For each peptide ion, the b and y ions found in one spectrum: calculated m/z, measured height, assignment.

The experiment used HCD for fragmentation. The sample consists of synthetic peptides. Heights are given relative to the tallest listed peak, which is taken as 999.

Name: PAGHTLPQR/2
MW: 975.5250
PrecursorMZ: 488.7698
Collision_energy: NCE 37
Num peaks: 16
169.0972 160 b(2)
175.1190 260 y(1)
226.1186 190 b(3)
303.1775 20 y(2)
363.1775 70 b(4)
376.2141 290 y(6)++
400.2303 519 y(3)
404.7249 150 y(7)++
440.2434 150 y(8)++
464.2252 40 b(5)
513.3143 410 y(4)
577.3093 40 b(6)
614.3621 999 y(5)
751.4210 150 y(6)
808.4424 440 y(7)
879.4796 320 y(8)

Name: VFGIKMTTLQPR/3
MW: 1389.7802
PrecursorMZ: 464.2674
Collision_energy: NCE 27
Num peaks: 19
175.1190 40 y(1)
247.1441 140 b(2)
257.1608 10 y(4)++
272.1717 210 y(2)
273.1759 20 b(5)++
304.1656 30 b(3)
400.2303 210 y(3)
417.2496 10 b(4)
487.7762 370 y(8)++
513.3143 170 y(4)
544.3182 50 y(9)++
572.8290 759 y(10)++
614.3621 150 y(5)
646.3632 999 y(11)++
715.4097 320 y(6)
777.4327 10 b(7)
846.4502 360 y(7)
878.4804 30 b(8)
974.5452 80 y(8)

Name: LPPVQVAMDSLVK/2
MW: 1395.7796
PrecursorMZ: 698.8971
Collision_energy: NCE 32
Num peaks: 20
147.1128 110 y(1)
211.1441 180 b(2)
246.1812 50 y(2)
308.1969 30 b(3)
407.2653 20 b(4)
446.2973 80 y(4)
535.3239 20 b(5)
561.3243 30 y(5)
593.8287 60 y(11)++
634.3923 20 b(6)
642.3550 999 y(12)++
692.3647 40 y(6)
705.4294 10 b(7)
763.4019 90 y(7)
862.4703 90 y(8)
990.5289 90 y(9)
1038.5288 40 b(10)
1089.5973 40 y(10)
1186.6500 450 y(11)
1283.7028 10 y(12)

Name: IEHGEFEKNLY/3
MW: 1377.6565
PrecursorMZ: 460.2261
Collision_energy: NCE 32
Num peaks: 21
182.0812 999 y(1)
190.6001 30 b(3)++
243.1339 190 b(2)
283.6321 70 b(5)++
295.1652 100 y(2)
357.1663 20 b(6)++
380.1928 290 b(3)
409.2082 40 y(3)
421.6876 260 b(7)++
437.2143 130 b(4)
485.7351 70 b(8)++
537.3031 210 y(4)
542.7565 280 b(9)++
566.2569 410 b(5)
599.2986 50 b(10)++
666.3457 70 y(5)
713.3253 210 b(6)
842.3679 360 b(7)
970.4629 150 b(8)
999.4782 30 y(8)
1084.5059 30 b(9)

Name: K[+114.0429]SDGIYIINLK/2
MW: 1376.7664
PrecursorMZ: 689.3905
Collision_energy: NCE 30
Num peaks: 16
147.1128 480 y(1)
260.1969 350 y(2)
330.1772 320 b(2)
374.2398 859 y(3)
445.2041 250 b(3)
487.3239 659 y(4)
600.4079 240 y(5)
615.3097 300 b(5)
763.4713 509 y(6)
778.3730 330 b(6)
891.4570 500 b(7)
933.5768 360 y(8)
1004.5411 230 b(8)
1048.6038 999 y(9)
1135.6357 659 y(10)
1231.6681 120 b(10)

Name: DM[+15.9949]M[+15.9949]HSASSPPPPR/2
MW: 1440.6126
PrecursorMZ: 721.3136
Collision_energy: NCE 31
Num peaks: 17
263.0696 94 b(2)
272.1717 156 y(2)
369.2245 281 y(3)
410.1050 125 b(3)
466.2773 312 y(4)
516.7647 312 y(10)++
547.1639 187 b(4)
563.3300 999 y(5)
590.2824 343 y(11)++
634.1960 125 b(5)
650.3621 312 y(6)
663.8001 281 y(12)++
737.3940 593 y(7)
808.4312 624 y(8)
879.2971 187 b(8)
895.4632 843 y(9)
1032.5221 312 y(10)

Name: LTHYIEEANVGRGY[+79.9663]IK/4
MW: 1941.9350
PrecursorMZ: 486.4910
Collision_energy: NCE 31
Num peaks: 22
147.1128 769 y(1)
215.1390 110 b(2)
260.1969 180 y(2)
352.1979 370 b(3)
379.1976 40 b(6)++
387.1889 290 y(6)++
436.7231 430 y(7)++
493.7446 669 y(8)++
515.2612 490 b(4)
529.2631 999 y(9)++
560.2480 80 y(4)
576.9417 180 y(14)+++
593.7844 549 y(10)++
610.6243 230 y(15)+++
628.3453 300 b(5)
658.3057 350 y(11)++
714.8478 130 y(12)++
757.3879 210 b(6)
773.3705 280 y(6)
796.3795 500 y(13)++
872.4390 170 y(7)
986.4819 50 y(8)

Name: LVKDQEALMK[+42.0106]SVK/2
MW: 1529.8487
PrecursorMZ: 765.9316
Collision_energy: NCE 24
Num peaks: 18
147.1128 30 y(1)
213.1598 20 b(2)
333.2133 60 y(3)
456.2816 80 b(4)
503.3188 70 y(4)
584.3402 20 b(5)
634.3593 100 y(5)
659.8554 999 y(11)++
709.3896 120 y(12)++
713.3828 60 b(6)
747.4433 70 y(6)
818.4804 120 y(7)
897.5040 50 b(8)
947.5230 100 y(8)
1075.5817 130 y(9)
1190.6085 350 y(10)
1198.6500 30 b(10)
1318.7035 130 y(11)

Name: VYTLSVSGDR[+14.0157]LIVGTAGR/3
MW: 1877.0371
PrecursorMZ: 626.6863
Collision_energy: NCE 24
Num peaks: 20
263.1390 180 b(2)
364.1867 100 b(3)
461.2467 60 y(5)
477.2708 20 b(4)
478.8036 20 y(9)++
536.3171 10 y(10)++
546.7878 30 b(10)++
560.3151 110 y(6)
564.3028 20 b(5)
564.8278 100 y(11)++
603.3299 40 b(11)++
608.3439 280 y(12)++
657.8781 210 y(13)++
659.8719 20 b(12)++
673.3992 20 y(7)
701.3940 599 y(14)++
757.9361 300 y(15)++
808.4600 999 y(16)++
889.9916 100 y(17)++
1205.6525 20 b(11)